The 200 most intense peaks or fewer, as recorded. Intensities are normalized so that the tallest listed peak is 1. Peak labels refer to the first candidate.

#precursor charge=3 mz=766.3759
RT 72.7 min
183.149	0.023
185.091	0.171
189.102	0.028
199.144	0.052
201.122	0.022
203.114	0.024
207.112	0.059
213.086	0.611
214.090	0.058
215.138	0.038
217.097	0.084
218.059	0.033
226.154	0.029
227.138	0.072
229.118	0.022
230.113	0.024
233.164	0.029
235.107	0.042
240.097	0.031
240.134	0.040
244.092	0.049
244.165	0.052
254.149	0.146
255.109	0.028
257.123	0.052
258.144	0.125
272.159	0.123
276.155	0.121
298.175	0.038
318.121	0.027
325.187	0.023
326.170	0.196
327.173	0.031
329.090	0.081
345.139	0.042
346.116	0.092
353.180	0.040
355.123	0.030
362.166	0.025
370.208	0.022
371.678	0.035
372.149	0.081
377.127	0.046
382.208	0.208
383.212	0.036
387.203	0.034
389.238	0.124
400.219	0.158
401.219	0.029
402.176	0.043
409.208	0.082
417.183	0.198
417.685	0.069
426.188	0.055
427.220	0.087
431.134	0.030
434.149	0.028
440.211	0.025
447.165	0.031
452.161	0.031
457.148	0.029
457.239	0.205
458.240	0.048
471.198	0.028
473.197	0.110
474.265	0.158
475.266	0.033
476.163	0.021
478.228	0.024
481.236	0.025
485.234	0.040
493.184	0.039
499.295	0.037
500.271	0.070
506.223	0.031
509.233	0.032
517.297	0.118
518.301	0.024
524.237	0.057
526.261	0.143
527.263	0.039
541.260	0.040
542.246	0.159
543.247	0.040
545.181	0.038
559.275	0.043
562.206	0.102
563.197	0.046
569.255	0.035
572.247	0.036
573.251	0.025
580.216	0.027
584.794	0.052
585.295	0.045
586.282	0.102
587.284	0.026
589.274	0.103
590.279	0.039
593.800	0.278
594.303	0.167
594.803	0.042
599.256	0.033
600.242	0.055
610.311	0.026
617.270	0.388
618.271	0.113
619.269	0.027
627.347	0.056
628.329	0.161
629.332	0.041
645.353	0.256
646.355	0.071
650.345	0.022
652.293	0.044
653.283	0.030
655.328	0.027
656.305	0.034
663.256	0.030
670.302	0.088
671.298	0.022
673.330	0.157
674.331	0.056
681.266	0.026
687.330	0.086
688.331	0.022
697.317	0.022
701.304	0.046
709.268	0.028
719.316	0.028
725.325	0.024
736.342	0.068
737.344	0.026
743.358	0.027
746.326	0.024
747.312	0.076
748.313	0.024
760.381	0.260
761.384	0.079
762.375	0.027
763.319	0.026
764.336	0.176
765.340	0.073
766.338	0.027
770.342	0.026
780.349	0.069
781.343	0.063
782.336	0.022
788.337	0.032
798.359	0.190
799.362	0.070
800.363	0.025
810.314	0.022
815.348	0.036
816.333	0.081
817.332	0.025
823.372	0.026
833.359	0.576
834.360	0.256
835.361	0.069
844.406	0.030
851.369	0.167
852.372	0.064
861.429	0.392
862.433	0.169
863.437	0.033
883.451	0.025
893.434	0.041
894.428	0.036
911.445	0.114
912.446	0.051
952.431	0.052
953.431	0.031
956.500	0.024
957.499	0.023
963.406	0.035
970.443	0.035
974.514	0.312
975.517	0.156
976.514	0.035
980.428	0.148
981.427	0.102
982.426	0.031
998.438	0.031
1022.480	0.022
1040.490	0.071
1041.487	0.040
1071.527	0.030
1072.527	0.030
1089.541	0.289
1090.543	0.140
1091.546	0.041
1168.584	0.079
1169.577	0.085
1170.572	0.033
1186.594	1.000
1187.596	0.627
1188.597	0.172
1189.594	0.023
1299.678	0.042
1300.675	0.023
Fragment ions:
276.155,y2 +EK
389.238,y3 +I
517.297,y4 +Q
645.353,y5 +Q
760.381,y6 +D
861.429,y7 +T
974.514,y8 +L
1089.541,y9 +D
1186.594,y10 +P
593.800,y10²⁺
1299.678,y11 +L
650.345,y11²⁺
272.159,b2 +(+57.02)-LT
400.219,b3 +Q
457.239,b4 +G
617.270,b5 +C(+57.02)
764.336,b6 +F
851.369,b7 +S
998.438,b8 +F
258.144,y2-H2O
500.271,y4-NH3
627.347,y5-H2O
628.329,y5-NH3
743.358,y6-NH3
844.406,y7-NH3
956.500,y8-H2O
1071.527,y9-H2O
1168.584,y10-H2O
584.794,y10-H2O²⁺
254.149,b2-H2O
382.208,b3-H2O
440.211,b4-NH3
599.256,b5-H2O
600.242,b5-NH3
746.326,b6-H2O
747.312,b6-NH3
833.359,b7-H2O
980.428,b8-H2O
244.165,a2
589.274,a5
736.342,a6
823.372,a7
970.443,a8
185.091,internal-PD-CO
201.122,internal-DL-CO
207.112,internal-FS-CO
213.086,internal-PD
215.138,internal-LT
217.097,internal-FS-H2O
218.059,internal-GC(+57.02)
229.118,internal-DL
230.113,internal-TQ
235.107,internal-FS
244.092,internal-DQ
257.123,internal-QQ
326.170,internal-LPD
345.139,internal-TDQ
346.116,internal-QGC(+57.02)
370.208,internal-QQI
372.149,internal-DQQ
427.220,internal-PDLT
447.165,internal-TQGC(+57.02)
452.161,internal-GC(+57.02)FS
473.197,internal-TDQQ
485.234,internal-DQQI
493.184,internal-QGC(+57.02)F
542.246,internal-PDLTD
670.302,internal-PDLTDQ
214.090,internal-PD iso1
327.173,internal-LPD iso1
383.212,b3-H2O iso1
401.219,b3 iso1
458.240,b4 iso1
518.301,y4 iso1
543.247,internal-PDLTD iso1
585.295,y10-H2O²⁺ iso1
590.279,a5 iso1
594.303,y10²⁺ iso1
594.803,y10²⁺ iso2
618.271,b5 iso1
619.269,b5 iso2
629.332,y5-NH3 iso1
646.355,y5 iso1
737.344,a6 iso1
748.313,b6-NH3 iso1
761.384,y6 iso1
765.340,b6 iso1
766.338,b6 iso2
834.360,b7-H2O iso1
835.361,b7-H2O iso2
852.372,b7 iso1
862.433,y7 iso1
863.437,y7 iso2
957.499,y8-H2O iso1
975.517,y8 iso1
976.514,y8 iso2
981.427,b8-H2O iso1
982.426,b8-H2O iso2
1072.527,y9-H2O iso1
1090.543,y9 iso1
1091.546,y9 iso2
1187.596,y10 iso1
1188.597,y10 iso2
1189.594,y10 iso3
1300.675,y11 iso1
Leading candidate: (+57.02)-LTQGC(+57.02)FSFLPDLTDQQIEK, 75%; or other, 25%
Measured neutral mass: 2296.106 Da

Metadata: Taxonomy: Phaeodactylum tricornutum. The sample: material: cells. For digestion, trypsin was used. Mass spectrometer: Q Exactive Plus.